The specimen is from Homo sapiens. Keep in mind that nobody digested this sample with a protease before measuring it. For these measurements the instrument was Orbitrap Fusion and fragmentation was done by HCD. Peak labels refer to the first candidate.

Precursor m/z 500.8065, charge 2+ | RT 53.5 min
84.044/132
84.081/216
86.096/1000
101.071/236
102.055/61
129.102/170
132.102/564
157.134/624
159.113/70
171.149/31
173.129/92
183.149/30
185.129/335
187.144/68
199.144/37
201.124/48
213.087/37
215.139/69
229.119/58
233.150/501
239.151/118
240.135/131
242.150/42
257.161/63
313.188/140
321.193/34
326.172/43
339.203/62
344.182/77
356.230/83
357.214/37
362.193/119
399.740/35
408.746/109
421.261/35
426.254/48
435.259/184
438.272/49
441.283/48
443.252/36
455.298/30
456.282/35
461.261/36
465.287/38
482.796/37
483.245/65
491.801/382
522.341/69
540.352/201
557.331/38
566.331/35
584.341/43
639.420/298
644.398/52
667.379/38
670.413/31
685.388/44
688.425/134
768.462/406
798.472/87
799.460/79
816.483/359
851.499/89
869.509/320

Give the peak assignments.
132.102	y1 +L
233.150	y2 +T
362.193	y3 +E
461.261	y4 +V
688.425	y6 +KV
816.483	y7 +Q
408.746	y7++
465.287	y8++ +L
185.129	b2 +AL
313.188	b3 +Q
441.283	b4 +K
540.352	b5 +V
639.420	b6 +V
768.462	b7 +E
869.509	b8 +T
435.259	b8++
215.139	y2-H2O
344.182	y3-H2O
443.252	y4-H2O
670.413	y6-H2O
798.472	y7-H2O
799.460	y7-NH3
399.740	y7-H2O++
456.282	y8-H2O++
522.341	b5-H2O
851.499	b8-H2O
426.254	b8-H2O++
157.134	a2
491.801	precursor-H2O++
171.149	internal VV-CO
199.144	internal VV
201.124	internal VE-CO
229.119	internal VE
242.150	internal LQ
257.161	internal QK
356.230	internal QKV
455.298	internal QKVV
84.044	imm(E-H2O)
84.081	imm(K-NH3)
86.096	imm(L/I)
101.071	imm(Q)
102.055	imm(E)

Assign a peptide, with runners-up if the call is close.
ALQKVVETL
Confidence: confident

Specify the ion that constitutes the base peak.
m/z 86.096 = imm(L/I); the immonium ion of leucine or isoleucine.